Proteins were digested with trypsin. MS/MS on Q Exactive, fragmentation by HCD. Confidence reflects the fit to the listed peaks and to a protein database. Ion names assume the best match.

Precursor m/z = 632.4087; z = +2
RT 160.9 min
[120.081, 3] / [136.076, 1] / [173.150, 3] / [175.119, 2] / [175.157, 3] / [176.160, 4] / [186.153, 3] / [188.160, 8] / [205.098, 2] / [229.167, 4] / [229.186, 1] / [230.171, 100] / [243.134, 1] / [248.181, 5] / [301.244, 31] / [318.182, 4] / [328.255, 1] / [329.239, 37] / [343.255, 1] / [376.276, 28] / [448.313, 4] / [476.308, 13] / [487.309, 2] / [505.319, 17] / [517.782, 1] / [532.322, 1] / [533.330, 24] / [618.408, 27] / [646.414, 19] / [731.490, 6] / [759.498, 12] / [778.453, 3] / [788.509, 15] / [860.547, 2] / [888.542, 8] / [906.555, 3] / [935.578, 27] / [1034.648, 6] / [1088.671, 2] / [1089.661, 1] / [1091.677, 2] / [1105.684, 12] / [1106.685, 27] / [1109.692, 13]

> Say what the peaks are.
230.171: cleaved tag
329.239: b1
301.244: a1
376.276: y1
935.578: y6
618.408: y3
533.330: b3
646.414: b4
505.319: y2
788.509: y5
476.308: b2
759.498: b5
888.542: b6
731.490: y4
318.182: internal FGI
448.313: a2
120.081: imm(F)
487.309: y2-H2O
205.098: internal FG
860.547: a6
243.134: internal LE

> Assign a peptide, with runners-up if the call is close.
[TMT6plex]-VFGILEK[TMT6plex] (confidence 99%)

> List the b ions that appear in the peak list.
b1, b2, b3, b4, b5 and b6.

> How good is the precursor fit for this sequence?
The mass error is +1.9 ppm, as the calculated m/z is 632.4075.

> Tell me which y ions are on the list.
y1, y2, y3, y4, y5 and y6.

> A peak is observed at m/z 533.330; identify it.
m/z 533.330 is assigned as b3, that is, the first 3 residues (VFG), charge 1+.